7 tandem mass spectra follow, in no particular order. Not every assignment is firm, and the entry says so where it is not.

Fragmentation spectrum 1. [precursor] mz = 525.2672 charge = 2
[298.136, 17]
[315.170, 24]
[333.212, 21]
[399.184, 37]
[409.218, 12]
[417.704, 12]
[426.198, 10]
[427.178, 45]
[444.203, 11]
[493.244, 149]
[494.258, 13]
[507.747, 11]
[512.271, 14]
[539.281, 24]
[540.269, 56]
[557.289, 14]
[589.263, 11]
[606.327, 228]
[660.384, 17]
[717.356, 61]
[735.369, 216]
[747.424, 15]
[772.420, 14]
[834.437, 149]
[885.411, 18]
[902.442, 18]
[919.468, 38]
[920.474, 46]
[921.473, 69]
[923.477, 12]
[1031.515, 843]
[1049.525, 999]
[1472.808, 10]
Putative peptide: QSVELC(cam)K(cm)K (leaning, 75%); none of these (doubtful, 25%)
Annotated peaks:
298.136 → b3-NH3
315.170 → b3
333.212 → y2
426.198 → b4-H2O
427.178 → b4-NH3
444.203 → b4
493.244 → y3
539.281 → b5-H2O
540.269 → b5-NH3
557.289 → b5
589.263 → ELC(cam)K(cm) internal
606.327 → y4
717.356 → y5-H2O
735.369 → y5
834.437 → y6
885.411 → b7-H2O
921.473 → y7
1049.525 → precursor

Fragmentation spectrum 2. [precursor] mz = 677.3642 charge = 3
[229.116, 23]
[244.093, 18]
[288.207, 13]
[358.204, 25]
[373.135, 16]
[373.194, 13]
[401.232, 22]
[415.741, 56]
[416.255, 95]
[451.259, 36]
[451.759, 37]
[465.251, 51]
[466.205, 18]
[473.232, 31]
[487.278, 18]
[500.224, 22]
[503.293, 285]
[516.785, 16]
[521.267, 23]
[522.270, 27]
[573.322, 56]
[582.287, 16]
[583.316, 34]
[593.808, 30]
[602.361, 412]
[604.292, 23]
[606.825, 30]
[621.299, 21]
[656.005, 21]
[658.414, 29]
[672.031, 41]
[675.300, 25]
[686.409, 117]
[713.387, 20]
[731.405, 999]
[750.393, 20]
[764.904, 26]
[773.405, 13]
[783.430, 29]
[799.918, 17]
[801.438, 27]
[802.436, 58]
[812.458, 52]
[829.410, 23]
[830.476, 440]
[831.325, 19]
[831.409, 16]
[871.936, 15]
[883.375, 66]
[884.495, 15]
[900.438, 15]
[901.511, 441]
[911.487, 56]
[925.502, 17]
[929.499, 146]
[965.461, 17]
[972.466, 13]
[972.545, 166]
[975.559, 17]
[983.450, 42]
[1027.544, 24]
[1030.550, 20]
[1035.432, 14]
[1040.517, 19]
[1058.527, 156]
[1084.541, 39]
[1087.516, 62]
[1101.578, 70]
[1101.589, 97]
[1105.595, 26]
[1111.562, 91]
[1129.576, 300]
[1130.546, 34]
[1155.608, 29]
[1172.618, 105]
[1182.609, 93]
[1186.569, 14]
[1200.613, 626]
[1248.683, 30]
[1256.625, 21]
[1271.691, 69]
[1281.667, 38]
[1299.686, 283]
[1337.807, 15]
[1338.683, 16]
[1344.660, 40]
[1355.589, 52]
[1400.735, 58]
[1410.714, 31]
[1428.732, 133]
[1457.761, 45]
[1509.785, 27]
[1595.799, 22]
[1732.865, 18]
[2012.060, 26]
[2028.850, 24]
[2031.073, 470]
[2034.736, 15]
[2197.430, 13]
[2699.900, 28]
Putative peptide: TKK(hib)EIDQEAAVEVSQLR (tentative, 50%); TK(hib)KEIDQEAAVEVSQLR (tentative, 40%)
Annotated peaks for the leading candidate:
244.093 → DQ internal
288.207 → y2
373.135 → DQE internal
415.741 → y7++
451.259 → y8++
451.759 → y8++ iso1
465.251 → b7++
503.293 → y4
521.267 → b8-NH3++
573.322 → b4
602.361 → y5
658.414 → a5
686.409 → b5
713.387 → y6-H2O
731.405 → y6
783.430 → b6-H2O
801.438 → b6
812.458 → y7-H2O
830.476 → y7
871.936 → b15++
884.495 → y8-NH3
901.511 → y8
911.487 → b7-H2O
929.499 → b7
972.545 → y9
1040.517 → b8-H2O
1058.527 → b8
1101.578 → a9
1101.589 → y10
1111.562 → b9-H2O
1129.576 → b9
1172.618 → a10
1182.609 → b10-H2O
1200.613 → b10
1271.691 → a11
1281.667 → b11-H2O
1299.686 → b11
1344.660 → y12
1400.735 → a12
1410.714 → b12-H2O
1428.732 → b12
1457.761 → y13
1509.785 → b13-H2O

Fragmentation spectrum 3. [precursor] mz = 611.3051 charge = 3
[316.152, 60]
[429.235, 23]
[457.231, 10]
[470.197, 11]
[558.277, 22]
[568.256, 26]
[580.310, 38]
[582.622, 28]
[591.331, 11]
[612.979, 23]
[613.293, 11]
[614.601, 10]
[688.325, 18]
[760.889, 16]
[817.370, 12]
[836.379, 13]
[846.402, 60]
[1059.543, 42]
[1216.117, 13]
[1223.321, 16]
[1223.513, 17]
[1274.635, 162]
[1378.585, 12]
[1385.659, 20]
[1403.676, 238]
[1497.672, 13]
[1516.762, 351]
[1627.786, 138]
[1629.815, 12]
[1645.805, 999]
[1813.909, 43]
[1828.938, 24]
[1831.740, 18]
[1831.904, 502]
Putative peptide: SVELEDVK(hib)FHQC(cam)VR (tentative, 40%); none of these (tentative, 60%)
Annotated peaks:
316.152 → b3
429.235 → b4
457.231 → LEDV internal
558.277 → b5
580.310 → y8++
846.402 → y6
1274.635 → y9
1385.659 → y10-H2O
1403.676 → y10
1516.762 → y11
1627.786 → y12-H2O
1645.805 → y12
1831.904 → precursor

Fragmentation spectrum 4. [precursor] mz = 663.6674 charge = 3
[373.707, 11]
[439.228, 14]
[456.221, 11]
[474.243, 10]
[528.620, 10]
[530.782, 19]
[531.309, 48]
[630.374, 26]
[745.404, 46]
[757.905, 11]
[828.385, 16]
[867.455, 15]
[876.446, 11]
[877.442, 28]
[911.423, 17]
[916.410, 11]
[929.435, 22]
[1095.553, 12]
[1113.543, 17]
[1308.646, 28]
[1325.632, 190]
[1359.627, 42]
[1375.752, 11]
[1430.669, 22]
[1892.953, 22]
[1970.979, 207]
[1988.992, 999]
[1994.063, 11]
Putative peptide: EEFAHK(hib)TLAMDVMKPR (fairly confident, 90%)
Annotated peaks:
456.221 → b7-H2O++
474.243 → y8++
528.620 → y13+++
530.782 → y9++
531.309 → y4
630.374 → y5
745.404 → y6
828.385 → b6
876.446 → y7
911.423 → b7-H2O
929.435 → b7
1095.553 → b9-H2O
1113.543 → b9
1359.627 → b11
1375.752 → y11
1988.992 → precursor

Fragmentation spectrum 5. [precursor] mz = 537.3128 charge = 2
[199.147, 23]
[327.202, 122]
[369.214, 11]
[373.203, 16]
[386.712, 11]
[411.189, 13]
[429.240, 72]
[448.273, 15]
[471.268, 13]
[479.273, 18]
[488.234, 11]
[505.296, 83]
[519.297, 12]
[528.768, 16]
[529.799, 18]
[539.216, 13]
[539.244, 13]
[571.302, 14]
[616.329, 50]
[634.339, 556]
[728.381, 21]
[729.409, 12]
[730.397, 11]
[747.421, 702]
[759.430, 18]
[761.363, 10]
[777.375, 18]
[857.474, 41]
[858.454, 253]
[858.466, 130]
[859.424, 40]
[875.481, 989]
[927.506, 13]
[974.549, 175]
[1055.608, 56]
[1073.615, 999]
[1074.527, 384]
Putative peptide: VVQLEGSK(hib)K (fairly confident, 90%)
Annotated peaks:
327.202 → b3
429.240 → y7-H2O++
448.273 → y3
488.234 → EGSK(hib) internal
505.296 → y4
616.329 → y5-H2O
634.339 → y5
729.409 → y6-H2O
730.397 → y6-NH3
747.421 → y6
857.474 → y7-H2O
858.454 → y7-NH3
875.481 → y7
927.506 → b8
974.549 → y8
1073.615 → precursor

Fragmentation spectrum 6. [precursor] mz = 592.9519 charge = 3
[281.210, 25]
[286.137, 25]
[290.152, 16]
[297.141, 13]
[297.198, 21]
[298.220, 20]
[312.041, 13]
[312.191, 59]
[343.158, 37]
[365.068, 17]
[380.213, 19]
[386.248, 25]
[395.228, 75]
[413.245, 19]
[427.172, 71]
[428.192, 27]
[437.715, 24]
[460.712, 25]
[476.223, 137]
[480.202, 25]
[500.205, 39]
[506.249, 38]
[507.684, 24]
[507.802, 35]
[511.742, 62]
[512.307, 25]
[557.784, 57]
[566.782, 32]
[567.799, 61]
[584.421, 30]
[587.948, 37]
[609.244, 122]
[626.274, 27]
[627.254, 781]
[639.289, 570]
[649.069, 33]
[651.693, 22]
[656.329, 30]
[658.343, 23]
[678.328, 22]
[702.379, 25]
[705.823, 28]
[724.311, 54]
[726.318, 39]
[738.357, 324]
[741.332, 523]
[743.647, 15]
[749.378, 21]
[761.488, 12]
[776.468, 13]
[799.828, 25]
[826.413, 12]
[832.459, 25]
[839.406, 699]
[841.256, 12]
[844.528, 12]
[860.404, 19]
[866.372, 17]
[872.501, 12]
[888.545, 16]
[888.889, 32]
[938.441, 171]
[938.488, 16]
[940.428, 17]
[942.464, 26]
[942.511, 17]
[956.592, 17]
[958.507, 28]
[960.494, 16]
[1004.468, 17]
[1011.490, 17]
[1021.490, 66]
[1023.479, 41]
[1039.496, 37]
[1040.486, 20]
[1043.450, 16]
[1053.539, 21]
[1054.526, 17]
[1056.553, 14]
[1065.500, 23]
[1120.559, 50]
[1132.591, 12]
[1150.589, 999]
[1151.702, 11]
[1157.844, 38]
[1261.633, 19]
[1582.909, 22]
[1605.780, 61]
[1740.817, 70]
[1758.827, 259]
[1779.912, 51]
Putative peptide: HASMAEPK(hib)TVYWDR (fairly confident, 90%)
Annotated peaks:
312.191 → PK(hib) internal
427.172 → b4
460.712 → b8-H2O++
476.223 → y3
480.202 → b5-H2O
511.742 → b9-NH3++
512.307 → PK(hib)TV internal
609.244 → b6-H2O
627.254 → b6
639.289 → y4
724.311 → b7
738.357 → y5
839.406 → y6
938.441 → b8
1011.490 → a9
1021.490 → b9-H2O
1039.496 → b9
1053.539 → y7
1120.559 → b10-H2O
1132.591 → y8-H2O
1150.589 → y8
1261.633 → y9-H2O

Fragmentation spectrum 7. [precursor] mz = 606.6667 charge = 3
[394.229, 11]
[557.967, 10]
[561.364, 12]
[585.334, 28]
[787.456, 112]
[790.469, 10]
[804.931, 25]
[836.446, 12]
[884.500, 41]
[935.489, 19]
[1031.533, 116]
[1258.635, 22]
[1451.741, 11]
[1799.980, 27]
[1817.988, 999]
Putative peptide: LPRPPPPEM(ox)PESLK(hib)K (doubtful, 35%); none of these (leaning, 65%)
Annotated peaks:
394.229 → y6++
561.364 → y4
585.334 → precursor-CH4SO+++
787.456 → y6
836.446 → b14++
884.500 → b8
1031.533 → b9
1451.741 → y12
1817.988 → precursor

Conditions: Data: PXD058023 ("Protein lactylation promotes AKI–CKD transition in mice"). Species of origin: Mus musculus. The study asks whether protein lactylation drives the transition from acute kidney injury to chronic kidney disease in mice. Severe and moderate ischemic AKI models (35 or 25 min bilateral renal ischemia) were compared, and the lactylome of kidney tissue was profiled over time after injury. The proteins had been digested by trypsin. Analysis was carried out on timsTOF Pro. Fragments with a clear isotope pattern were recalculated as singly charged ions.